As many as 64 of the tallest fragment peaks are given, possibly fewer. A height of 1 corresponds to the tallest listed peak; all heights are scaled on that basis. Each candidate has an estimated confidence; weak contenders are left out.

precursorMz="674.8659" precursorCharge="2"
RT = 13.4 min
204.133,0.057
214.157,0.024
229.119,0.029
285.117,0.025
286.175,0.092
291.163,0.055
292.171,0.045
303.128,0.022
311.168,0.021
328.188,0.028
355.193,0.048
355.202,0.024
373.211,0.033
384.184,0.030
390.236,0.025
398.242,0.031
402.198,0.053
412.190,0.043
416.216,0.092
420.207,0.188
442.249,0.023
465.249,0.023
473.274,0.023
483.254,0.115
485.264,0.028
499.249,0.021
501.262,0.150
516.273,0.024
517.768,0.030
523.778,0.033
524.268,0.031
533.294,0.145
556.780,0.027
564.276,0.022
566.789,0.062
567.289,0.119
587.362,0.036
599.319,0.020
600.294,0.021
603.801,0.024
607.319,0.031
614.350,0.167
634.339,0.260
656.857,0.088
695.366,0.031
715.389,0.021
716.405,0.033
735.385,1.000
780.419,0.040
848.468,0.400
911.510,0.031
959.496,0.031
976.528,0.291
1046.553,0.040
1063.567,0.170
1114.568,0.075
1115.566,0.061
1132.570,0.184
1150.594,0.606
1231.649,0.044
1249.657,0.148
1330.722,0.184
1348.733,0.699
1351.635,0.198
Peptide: VVSSQITTLESGK [almost certain, 99%]
Chemical formula: C57H101N15O22
Cleavages seen: 11 of 12
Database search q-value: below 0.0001
Protein match: non-specific serine/threonine protein kinase (Amuc_1421, B2UKX1)
Location: 543-555
Stretches of unproven order: G12-K13
Peak annotations:
y2	204.13
internal SSQ-H2O	285.12
b3	286.18
y3	291.16
internal SSQ	303.13
b4-H2O	355.20
b4	373.21
y4-H2O	402.20
y4	420.21
b5-H2O	483.25
b5	501.26
y5-NH3	516.27
y10-NH3^2+	523.78
y5	533.29
y11-H2O^2+	566.79
y11-NH3^2+	567.29
b6	614.35
y6	634.34
b7	715.39
y7	735.39
y8	848.47
b9-H2O	911.51
y9-NH3	959.50
y9	976.53
y10	1063.57
y11-H2O	1132.57
y11	1150.59
y12-H2O	1231.65
y12	1249.66
precursor	1348.73

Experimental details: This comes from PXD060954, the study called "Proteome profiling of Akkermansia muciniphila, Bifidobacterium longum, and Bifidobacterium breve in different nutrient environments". The biological material was derived from Akkermansia muciniphila ATCC BAA-835. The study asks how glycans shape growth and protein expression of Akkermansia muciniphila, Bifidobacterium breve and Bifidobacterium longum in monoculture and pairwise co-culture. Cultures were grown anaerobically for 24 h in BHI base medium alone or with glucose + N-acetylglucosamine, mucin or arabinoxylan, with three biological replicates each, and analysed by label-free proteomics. Conditions of this sample: strain: ATCC BAA-835; treatment: monoculture; medium: BHI base medium; material: cell pellet; time: 24 h. Protease used: trypsin. Instrument: timsTOF Pro.